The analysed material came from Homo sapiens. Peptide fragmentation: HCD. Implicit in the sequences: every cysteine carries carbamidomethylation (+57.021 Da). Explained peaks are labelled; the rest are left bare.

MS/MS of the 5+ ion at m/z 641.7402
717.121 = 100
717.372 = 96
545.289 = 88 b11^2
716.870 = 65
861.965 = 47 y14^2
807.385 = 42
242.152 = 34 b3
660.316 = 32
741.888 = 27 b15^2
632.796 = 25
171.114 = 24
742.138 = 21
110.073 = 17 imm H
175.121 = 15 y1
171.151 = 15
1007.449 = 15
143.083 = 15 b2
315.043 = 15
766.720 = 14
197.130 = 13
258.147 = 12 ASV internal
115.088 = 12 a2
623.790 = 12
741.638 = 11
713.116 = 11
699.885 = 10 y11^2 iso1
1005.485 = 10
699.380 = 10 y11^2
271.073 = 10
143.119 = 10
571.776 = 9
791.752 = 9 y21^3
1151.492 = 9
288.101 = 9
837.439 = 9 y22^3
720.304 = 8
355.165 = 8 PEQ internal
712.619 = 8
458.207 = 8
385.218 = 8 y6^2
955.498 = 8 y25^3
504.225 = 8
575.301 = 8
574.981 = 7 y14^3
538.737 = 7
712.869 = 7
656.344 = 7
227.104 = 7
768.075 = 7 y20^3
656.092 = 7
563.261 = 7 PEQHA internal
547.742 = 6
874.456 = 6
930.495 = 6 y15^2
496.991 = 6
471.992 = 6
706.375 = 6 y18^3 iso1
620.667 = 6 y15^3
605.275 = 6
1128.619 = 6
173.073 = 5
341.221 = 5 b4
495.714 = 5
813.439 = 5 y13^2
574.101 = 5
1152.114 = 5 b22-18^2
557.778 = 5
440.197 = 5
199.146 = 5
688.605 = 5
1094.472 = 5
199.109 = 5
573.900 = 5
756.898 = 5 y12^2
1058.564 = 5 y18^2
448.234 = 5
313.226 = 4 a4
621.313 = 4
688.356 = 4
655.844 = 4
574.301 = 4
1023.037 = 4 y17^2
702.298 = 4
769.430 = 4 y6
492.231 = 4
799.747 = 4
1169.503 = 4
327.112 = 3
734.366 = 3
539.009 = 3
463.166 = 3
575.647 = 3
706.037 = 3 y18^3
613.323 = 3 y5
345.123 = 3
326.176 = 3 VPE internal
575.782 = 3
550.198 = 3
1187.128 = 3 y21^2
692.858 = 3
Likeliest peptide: AAVVPEQHASVAGQHPLDWLLTDRGPFHR
Est. probability: 99%
Theoretical neutral mass: 3203.6377 Da; Backbone bonds with an ion: 16 of 28; Protein: BMP/retinoic acid-inducible neural-specific protein 2 (BRINP2, Q9C0B6); Protein's organism: Homo sapiens; Measured neutral mass: 3203.665 Da